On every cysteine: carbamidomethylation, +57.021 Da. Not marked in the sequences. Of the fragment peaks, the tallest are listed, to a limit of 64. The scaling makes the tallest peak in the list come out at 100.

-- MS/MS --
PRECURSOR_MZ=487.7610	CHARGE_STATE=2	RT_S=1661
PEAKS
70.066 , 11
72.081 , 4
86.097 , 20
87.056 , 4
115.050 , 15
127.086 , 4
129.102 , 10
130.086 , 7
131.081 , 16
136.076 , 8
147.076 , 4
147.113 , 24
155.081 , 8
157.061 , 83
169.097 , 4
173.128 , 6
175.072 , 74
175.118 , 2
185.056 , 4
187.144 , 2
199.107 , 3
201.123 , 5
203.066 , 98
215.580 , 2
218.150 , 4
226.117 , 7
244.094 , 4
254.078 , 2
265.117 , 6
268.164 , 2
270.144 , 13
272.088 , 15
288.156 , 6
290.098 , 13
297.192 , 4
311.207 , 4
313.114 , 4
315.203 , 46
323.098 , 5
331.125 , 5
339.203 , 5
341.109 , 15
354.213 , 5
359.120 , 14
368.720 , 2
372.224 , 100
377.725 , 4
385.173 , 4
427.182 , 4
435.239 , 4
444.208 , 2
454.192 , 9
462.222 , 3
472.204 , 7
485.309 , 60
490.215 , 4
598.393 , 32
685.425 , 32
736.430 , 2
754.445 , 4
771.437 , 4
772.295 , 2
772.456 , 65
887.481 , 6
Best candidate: SDSSLLGPAK
Confidence: 99%
PTMs: none; Precursor error: -0.6 ppm; Intensity explained: 76%; Bond coverage: 9 of 9; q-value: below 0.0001; Protein match: Branched-chain amino acid ABC transporter, amino acid-binding protein (FRAAL3527, Q0RJZ0); Observed mass: 973.507 Da; Residues whose order the peaks leave open: none
Fragment matches: P immonium at 70.066, L/I immonium at 86.097, GP-CO internal at 127.086, y1-H2O at 129.102, y1-NH3 at 130.086, y1 at 147.113, GP internal at 155.081, PA internal at 169.097, a2 at 175.072, b2-H2O at 185.056, y2-NH3 at 201.123, b2 at 203.066, y2 at 218.150, GPA internal at 226.117, LGP internal at 268.164, SSL-H2O internal at 270.144, b3-H2O at 272.088, SSL internal at 288.156, b3 at 290.098, y3-H2O at 297.192, y3 at 315.203, LGPA internal at 339.203, y4-H2O at 354.213, b4-H2O at 359.120, y4 at 372.224, y8-H2O++ at 377.725, y9-H2O++ at 435.239, a5 at 462.222, b5-H2O at 472.204, y5 at 485.309, b5 at 490.215, y6 at 598.393, y7 at 685.425, y8-H2O at 754.445, y8 at 772.456, y9 at 887.481

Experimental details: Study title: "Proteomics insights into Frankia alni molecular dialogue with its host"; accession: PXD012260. Sample species: Frankia alni ACN14a. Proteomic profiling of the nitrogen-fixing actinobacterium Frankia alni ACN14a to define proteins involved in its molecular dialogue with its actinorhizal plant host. Digestion enzyme: trypsin. The measurements were made on Q Exactive.